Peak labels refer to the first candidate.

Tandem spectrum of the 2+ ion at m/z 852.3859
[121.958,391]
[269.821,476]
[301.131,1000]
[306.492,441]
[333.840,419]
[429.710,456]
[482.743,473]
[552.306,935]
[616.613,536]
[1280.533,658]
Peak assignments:
1280.53  y11
Ranked matches:
1. KASHNEVAEDMTSER (about even, 60%)
2. none of these (about even, 40%)
Observed mass: 1702.757 Da

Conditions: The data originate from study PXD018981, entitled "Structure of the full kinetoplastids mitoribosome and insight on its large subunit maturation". Organisms in this study: Leishmania tarentolae and Trypanosoma cruzi cruzi. Protease for the digest: trypsin. Spectra from Q Exactive, fragmentation method HCD.